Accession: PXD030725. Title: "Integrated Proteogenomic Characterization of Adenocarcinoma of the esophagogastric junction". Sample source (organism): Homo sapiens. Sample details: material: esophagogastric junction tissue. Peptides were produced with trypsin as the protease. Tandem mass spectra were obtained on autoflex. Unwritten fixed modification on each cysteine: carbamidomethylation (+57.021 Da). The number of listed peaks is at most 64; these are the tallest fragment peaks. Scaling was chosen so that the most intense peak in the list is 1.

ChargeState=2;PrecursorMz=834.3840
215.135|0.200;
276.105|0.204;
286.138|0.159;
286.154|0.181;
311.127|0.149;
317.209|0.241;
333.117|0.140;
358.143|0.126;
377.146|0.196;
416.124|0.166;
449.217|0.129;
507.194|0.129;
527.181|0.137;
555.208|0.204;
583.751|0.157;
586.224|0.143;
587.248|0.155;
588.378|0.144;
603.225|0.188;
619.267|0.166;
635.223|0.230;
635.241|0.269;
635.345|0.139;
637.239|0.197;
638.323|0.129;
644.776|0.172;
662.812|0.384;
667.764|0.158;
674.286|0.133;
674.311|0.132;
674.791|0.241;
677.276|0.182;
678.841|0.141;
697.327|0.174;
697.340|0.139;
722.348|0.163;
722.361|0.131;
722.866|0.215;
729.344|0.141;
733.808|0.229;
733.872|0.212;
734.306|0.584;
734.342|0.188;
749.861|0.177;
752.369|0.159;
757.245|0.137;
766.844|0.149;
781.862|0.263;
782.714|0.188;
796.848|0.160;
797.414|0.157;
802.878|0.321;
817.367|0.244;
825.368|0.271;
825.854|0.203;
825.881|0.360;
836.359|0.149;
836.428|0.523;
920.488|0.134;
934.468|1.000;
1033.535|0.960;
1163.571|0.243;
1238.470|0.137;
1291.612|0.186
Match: M[Oxidation]QTEEVCDASAIVAK (90%)
Theoretical neutral mass: 1666.7542 Da
Bonds covered: 6 of 14
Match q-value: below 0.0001
Protein: DENN domain-containing protein 4C (DENND4C, Q5VZ89)
Position in protein: 949-963
Organism: Homo sapiens
Neutral mass: 1666.753 Da
Assignments:
276.105: b2+
377.146: b3+
588.378: y6+
635.241: b5+
734.306: b6+
825.368: p-H2O++
825.881: p-NH3++
934.468: y9+
1033.535: y10+
1238.470: b11+
1291.612: y12+